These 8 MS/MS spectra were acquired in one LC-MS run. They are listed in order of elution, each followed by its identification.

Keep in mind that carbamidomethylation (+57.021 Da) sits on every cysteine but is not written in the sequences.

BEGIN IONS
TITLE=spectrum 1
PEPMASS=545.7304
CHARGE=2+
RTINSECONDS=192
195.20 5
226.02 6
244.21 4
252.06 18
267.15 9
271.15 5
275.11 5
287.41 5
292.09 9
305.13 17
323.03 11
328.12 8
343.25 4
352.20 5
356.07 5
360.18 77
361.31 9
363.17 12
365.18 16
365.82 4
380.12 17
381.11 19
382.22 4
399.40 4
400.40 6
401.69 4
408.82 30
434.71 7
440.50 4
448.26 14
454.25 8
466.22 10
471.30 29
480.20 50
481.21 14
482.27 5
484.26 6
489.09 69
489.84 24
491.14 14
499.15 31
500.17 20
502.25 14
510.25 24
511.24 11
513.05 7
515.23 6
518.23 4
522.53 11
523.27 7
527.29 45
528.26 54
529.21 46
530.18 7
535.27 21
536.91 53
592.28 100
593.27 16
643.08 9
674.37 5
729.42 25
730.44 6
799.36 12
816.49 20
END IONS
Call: GGCSHGSRCL, probability 99%
Mods: only the fixed ones
Calculated mass: 1089.4444 Da
Intensity explained: 43%
Bonds covered: 8 of 9
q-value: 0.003
Peaks accounted for:
| m/z | ion |
|---|---|
| 275.11 | b3 |
| 292.09 | y2 |
| 365.18 | y6++ |
| 408.82 | y7++ |
| 448.26 | y3 |
| 480.20 | b9++ |
| 489.09 | y8++ |
| 499.15 | b5 |
| 518.23 | y4-NH3 |
| 535.27 | y4 |
| 536.91 | prec-H2O++ |
| 592.28 | y5 |
| 593.27 | y5 isotope |
| 729.42 | y6 |
| 730.44 | y6 isotope |
| 799.36 | b8 |
| 816.49 | y7 |

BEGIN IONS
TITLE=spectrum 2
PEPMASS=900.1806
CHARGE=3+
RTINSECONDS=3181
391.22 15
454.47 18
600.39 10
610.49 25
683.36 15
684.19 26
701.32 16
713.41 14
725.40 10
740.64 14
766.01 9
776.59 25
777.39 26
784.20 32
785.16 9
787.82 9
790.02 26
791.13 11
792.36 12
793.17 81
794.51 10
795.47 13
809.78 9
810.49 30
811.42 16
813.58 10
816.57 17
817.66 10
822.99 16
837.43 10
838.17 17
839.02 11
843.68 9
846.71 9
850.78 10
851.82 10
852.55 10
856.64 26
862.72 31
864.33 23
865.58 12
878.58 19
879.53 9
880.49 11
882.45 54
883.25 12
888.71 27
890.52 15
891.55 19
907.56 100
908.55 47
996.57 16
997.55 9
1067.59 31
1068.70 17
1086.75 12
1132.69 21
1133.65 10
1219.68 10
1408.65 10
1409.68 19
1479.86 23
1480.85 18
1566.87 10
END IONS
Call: LQEREKIVAPISDSPKPPPQRVTL, probability 90%
Mods: none
Calculated mass: 2697.5177 Da
Intensity explained: 46%
Bonds covered: 10 of 23
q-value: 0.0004
Organism: Homo sapiens
Peaks accounted for:
| m/z | ion |
|---|---|
| 454.47 | y8++ |
| 610.49 | y11++ |
| 683.36 | b12++ |
| 713.41 | y6 |
| 740.64 | b13++ |
| 784.20 | b14++ |
| 810.49 | y7 |
| 811.42 | y7 isotope |
| 816.57 | y15++ |
| 862.72 | y23+++ |
| 880.49 | b7-NH3 |
| 890.52 | y8-NH3 |
| 907.56 | y8 |
| 908.55 | y8 isotope |
| 996.57 | b8 |
| 997.55 | b8 isotope |
| 1067.59 | b9 |
| 1068.70 | b9 isotope |
| 1086.75 | y20++ |
| 1132.69 | y10 |
| 1133.65 | y10 isotope |
| 1219.68 | y11 |
| 1479.86 | b13 |
| 1480.85 | b13 isotope |
| 1566.87 | b14 |

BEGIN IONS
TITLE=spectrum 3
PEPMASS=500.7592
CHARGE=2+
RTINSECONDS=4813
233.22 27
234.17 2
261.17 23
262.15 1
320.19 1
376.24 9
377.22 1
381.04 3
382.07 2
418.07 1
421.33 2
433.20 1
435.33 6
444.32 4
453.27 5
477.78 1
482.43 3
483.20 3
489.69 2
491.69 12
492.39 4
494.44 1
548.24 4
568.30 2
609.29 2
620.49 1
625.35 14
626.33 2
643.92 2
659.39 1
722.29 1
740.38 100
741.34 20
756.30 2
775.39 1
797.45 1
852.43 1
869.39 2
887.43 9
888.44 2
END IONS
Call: LFDGDAHLL, probability 99%
Mods: none
Calculated mass: 999.5025 Da
Intensity explained: 83%
Bonds covered: 6 of 8
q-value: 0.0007
Organism: Homo sapiens
Peaks accounted for:
| m/z | ion |
|---|---|
| 233.22 | a2 |
| 261.17 | b2 |
| 376.24 | b3 |
| 377.22 | b3 isotope |
| 433.20 | b4 |
| 444.32 | y8++ |
| 453.27 | y4 |
| 491.69 | prec-H2O++ |
| 548.24 | b5 |
| 568.30 | y5 |
| 625.35 | y6 |
| 626.33 | y6 isotope |
| 740.38 | y7 |
| 741.34 | y7 isotope |
| 756.30 | b7 |
| 887.43 | y8 |
| 888.44 | y8 isotope |

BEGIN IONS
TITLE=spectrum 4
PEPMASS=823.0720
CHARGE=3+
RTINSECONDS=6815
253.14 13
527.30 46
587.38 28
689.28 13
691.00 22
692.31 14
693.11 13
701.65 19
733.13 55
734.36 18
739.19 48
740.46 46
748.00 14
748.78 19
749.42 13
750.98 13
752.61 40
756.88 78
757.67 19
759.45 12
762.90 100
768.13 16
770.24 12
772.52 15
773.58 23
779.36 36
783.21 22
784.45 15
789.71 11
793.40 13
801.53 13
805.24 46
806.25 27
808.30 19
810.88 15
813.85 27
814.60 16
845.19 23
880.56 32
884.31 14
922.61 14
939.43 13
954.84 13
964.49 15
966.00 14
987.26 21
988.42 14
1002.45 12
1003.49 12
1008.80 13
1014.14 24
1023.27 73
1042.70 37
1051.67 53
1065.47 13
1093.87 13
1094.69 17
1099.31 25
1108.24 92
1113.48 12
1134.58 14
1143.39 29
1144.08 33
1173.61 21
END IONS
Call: QLLGDPPPQQVTQTDDPDVGLAY, probability 90%
Mods: none
Calculated mass: 2466.1914 Da
Intensity explained: 29%
Bonds covered: 7 of 22
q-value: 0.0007
Organism: Homo sapiens
Peaks accounted for:
| m/z | ion |
|---|---|
| 253.14 | y2 |
| 527.30 | b5 |
| 587.38 | b11++ |
| 752.61 | b14++ |
| 964.49 | y9 |
| 1014.14 | b19-H2O++ |
| 1023.27 | b19++ |
| 1042.70 | b20-H2O++ |
| 1051.67 | b20++ |
| 1065.47 | y10 |
| 1108.24 | b21++ |
| 1134.58 | b22-H2O++ |
| 1173.61 | b11 |

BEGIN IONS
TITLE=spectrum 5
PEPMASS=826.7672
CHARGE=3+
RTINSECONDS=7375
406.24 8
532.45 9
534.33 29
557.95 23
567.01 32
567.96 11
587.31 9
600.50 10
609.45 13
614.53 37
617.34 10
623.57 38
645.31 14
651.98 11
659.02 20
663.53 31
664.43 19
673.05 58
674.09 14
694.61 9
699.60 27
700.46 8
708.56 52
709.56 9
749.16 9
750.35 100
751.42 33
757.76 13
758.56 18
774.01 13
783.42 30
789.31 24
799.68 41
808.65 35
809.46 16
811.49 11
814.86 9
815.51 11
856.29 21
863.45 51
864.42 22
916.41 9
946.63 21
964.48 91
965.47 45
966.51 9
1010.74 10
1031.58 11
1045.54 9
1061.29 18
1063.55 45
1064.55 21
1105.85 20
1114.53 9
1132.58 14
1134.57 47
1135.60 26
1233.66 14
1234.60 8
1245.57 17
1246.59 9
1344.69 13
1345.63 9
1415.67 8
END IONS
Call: SGGGVTKDITDTLVAVTISEGAHHL, probability 99%
Mods: none
Calculated mass: 2477.2762 Da
Intensity explained: 75%
Bonds covered: 16 of 24
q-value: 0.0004
Organism: Homo sapiens
Peaks accounted for:
| m/z | ion |
|---|---|
| 406.24 | y3 |
| 532.45 | y10++ |
| 534.33 | y5 |
| 557.95 | b12-H2O++ |
| 567.01 | b12++ |
| 587.31 | b7 |
| 614.53 | b13-H2O++ |
| 617.34 | y12++ |
| 623.57 | b13++ |
| 645.31 | y6-H2O |
| 673.05 | b14++ |
| 699.60 | b15-H2O++ |
| 708.56 | b15++ |
| 750.35 | y7 |
| 751.42 | y7 isotope |
| 757.76 | b16++ |
| 808.65 | b17++ |
| 815.51 | b9 |
| 863.45 | y8 |
| 864.42 | y8 isotope |
| 916.41 | b10 |
| 946.63 | y18++ |
| 964.48 | y9 |
| 965.47 | y9 isotope |
| 1010.74 | y19++ |
| 1031.58 | b11 |
| 1045.54 | y10-H2O |
| 1061.29 | y20++ |
| 1063.55 | y10 |
| 1064.55 | y10 isotope |
| 1105.85 | b23++ |
| 1114.53 | b12-H2O |
| 1132.58 | b12 |
| 1134.57 | y11 |
| 1135.60 | y11 isotope |
| 1233.66 | y12 |
| 1234.60 | y12 isotope |
| 1245.57 | b13 |
| 1246.59 | b13 isotope |
| 1344.69 | b14 |
| 1345.63 | b14 isotope |
| 1415.67 | b15 |

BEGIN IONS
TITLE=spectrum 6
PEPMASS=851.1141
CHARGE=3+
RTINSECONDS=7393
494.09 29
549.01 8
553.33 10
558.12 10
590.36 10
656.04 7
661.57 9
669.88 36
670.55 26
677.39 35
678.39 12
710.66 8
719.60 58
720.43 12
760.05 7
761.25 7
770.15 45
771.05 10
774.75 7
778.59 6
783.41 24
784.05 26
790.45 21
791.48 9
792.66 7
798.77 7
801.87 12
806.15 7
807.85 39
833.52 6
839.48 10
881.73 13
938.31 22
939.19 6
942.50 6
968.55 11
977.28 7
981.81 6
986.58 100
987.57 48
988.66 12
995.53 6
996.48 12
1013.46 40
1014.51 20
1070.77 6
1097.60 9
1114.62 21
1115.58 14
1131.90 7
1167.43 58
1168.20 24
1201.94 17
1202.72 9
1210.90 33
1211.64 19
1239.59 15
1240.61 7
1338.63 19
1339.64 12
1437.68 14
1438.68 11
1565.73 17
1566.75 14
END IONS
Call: VSLLDANDNAPEVVQPVLSDGKASL, probability 99%
Mods: none
Calculated mass: 2550.3177 Da
Intensity explained: 68%
Bonds covered: 13 of 24
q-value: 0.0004
Organism: Homo sapiens
Peaks accounted for:
| m/z | ion |
|---|---|
| 590.36 | y6 |
| 669.88 | b13++ |
| 677.39 | y7 |
| 678.39 | y7 isotope |
| 719.60 | b14++ |
| 770.15 | y15++ |
| 783.41 | b15++ |
| 790.45 | y8 |
| 791.48 | y8 isotope |
| 881.73 | b17++ |
| 938.31 | b18++ |
| 942.50 | b9 |
| 977.28 | y19++ |
| 981.81 | b19++ |
| 986.58 | y10 |
| 987.57 | y10 isotope |
| 995.53 | b10-H2O |
| 996.48 | b10-NH3 |
| 1013.46 | b10 |
| 1014.51 | b10 isotope |
| 1097.60 | y11-NH3 |
| 1114.62 | y11 |
| 1115.58 | y11 isotope |
| 1131.90 | b22++ |
| 1167.43 | b23++ |
| 1210.90 | b24++ |
| 1239.59 | b12 |
| 1240.61 | b12 isotope |
| 1338.63 | b13 |
| 1339.64 | b13 isotope |
| 1437.68 | b14 |
| 1438.68 | b14 isotope |
| 1565.73 | b15 |
| 1566.75 | b15 isotope |

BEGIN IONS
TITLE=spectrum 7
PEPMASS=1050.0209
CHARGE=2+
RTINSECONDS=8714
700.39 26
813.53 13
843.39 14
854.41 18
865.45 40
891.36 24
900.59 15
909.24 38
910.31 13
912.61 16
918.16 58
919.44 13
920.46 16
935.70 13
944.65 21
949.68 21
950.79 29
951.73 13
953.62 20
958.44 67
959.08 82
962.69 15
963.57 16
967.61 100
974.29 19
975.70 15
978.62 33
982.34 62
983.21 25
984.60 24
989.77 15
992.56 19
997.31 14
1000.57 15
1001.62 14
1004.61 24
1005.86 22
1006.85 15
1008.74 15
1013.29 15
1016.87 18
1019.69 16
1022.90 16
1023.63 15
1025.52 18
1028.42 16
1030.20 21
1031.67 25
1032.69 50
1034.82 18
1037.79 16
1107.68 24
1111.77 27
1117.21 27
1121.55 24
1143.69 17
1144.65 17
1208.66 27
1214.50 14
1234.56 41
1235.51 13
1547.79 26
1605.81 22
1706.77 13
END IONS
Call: YLDCPELTEIGSKVTQVF, probability 99%
Mods: only the fixed ones
Calculated mass: 2098.0293 Da
Intensity explained: 31%
Bonds covered: 9 of 17
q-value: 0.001
Organism: Homo sapiens
Peaks accounted for:
| m/z | ion |
|---|---|
| 854.41 | y15++ or b15++ |
| 865.45 | y8 |
| 891.36 | b7 |
| 918.16 | b16++ |
| 967.61 | b17++ |
| 978.62 | y9 |
| 992.56 | b8 |
| 1107.68 | y10 |
| 1121.55 | b9 |
| 1208.66 | y11 |
| 1234.56 | b10 |
| 1235.51 | b10 isotope |
| 1547.79 | y14 |
| 1605.81 | b14 |
| 1706.77 | b15 |

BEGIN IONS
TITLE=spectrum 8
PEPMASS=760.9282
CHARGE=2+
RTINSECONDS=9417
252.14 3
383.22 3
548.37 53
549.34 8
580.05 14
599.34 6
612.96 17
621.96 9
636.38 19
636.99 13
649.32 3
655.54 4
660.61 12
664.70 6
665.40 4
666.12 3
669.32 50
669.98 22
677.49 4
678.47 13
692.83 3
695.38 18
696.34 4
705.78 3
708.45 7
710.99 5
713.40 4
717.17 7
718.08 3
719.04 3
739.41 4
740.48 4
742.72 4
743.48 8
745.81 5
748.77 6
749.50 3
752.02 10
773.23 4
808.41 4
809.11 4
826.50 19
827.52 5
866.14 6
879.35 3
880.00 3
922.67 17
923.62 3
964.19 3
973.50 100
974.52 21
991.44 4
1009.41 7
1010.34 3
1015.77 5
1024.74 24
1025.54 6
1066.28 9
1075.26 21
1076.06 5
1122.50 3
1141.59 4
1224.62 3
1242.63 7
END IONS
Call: RIDTINLFPATLF, probability 99%
Mods: none
Calculated mass: 1519.8399 Da
Intensity explained: 57%
Bonds covered: 7 of 12
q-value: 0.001
Organism: Homo sapiens
Peaks accounted for:
| m/z | ion |
|---|---|
| 252.14 | b2-H2O |
| 548.37 | y5 |
| 549.34 | y5 isotope |
| 599.34 | b5 |
| 612.96 | b11-H2O++ |
| 621.96 | b11++ |
| 669.32 | b12-H2O++ |
| 677.49 | y6-H2O |
| 678.47 | b12++ |
| 695.38 | y6 |
| 713.40 | b6 |
| 752.02 | prec-H2O++ |
| 826.50 | b7 |
| 827.52 | b7 isotope |
| 922.67 | y8 |
| 923.62 | y8 isotope |
| 973.50 | b8 |
| 974.52 | b8 isotope |
| 1141.59 | b10 |
| 1224.62 | b11-H2O |
| 1242.63 | b11 |

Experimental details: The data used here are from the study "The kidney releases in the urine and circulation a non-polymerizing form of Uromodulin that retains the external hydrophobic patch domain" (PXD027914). Taxonomy: Homo sapiens. Sample conditions: method: Orbitrap Fusion Lumos, chymotrypsin digest, CID. Peptides were generated by digestion with chymotrypsin. Peptides were fragmented with CID. Fragments were measured at unit resolution, so match them within 0.5 m/z.